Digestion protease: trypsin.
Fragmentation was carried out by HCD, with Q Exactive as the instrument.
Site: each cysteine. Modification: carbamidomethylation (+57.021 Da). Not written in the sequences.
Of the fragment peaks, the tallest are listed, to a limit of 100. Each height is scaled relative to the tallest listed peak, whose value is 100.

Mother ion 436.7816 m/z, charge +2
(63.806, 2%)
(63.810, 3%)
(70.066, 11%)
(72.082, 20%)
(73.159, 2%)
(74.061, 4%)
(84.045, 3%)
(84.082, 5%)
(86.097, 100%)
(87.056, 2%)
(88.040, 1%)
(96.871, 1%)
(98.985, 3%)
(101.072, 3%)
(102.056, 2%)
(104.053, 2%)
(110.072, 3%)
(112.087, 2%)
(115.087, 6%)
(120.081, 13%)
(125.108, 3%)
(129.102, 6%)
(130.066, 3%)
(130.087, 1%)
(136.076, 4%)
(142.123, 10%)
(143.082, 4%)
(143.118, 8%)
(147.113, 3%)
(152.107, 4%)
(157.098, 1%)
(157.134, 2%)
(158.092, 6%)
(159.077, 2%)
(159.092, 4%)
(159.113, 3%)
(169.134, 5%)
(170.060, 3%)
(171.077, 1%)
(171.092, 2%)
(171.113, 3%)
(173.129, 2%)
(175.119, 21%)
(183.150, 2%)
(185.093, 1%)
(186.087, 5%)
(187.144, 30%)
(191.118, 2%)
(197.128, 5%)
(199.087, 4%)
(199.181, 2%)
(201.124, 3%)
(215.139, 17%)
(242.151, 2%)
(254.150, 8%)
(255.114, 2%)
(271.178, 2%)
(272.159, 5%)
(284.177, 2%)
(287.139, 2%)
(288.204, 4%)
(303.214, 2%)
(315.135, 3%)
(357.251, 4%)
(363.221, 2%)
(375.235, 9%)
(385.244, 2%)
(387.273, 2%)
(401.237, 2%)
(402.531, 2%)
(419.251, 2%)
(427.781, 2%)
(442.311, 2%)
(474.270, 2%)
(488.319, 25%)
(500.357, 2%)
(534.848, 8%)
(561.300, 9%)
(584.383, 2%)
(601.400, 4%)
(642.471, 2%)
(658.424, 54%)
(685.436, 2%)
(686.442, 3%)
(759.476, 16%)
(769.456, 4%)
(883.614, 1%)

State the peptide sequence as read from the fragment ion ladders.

Charge 2+ and m/z 436.7816 put the neutral mass of the precursor at 871.549 Da.

y series, read from the C-terminus, beginning at water plus a proton (19.018):
y1 175.119: +156.101 = R
y2 288.204: +113.085 = L/I
y3 375.235: +87.031 = S
y4 488.319: +113.084 = L/I
y5 601.400: +113.081 = L/I
y6 658.424: +57.024 = G
y7 759.476: +101.052 = T
Step from the final y ion to the whole peptide (MH+): 113.08 = L/I

Reading from the N-terminal end, the b series starts at a proton (1.007):
b2 215.139: +214.132 = a gap that fits L/I + T (order open)
b3 272.159: +57.020 = G
b4 385.244: +113.085 = L/I

The peptide in the match is LTGILSLR, at 871.549 Da by calculation. The mass differences alone cannot distinguish L from I.

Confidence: firm
Matched peaks:
74.061 T immonium
86.097 L/I immonium
112.087 R-NH3 immonium
143.118 GI-CO internal
158.092 y1-NH3
159.077 TG internal
171.113 GI internal
173.129 LS-CO internal
175.119 y1
187.144 a2
197.128 b2-H2O
201.124 LS internal
215.139 b2
254.150 b3-H2O
271.178 y2-NH3
272.159 b3
288.204 y2
357.251 a4
375.235 y3
385.244 b4
427.781 prec-H2O++
488.319 y4
584.383 y5-NH3
601.400 y5
658.424 y6
759.476 y7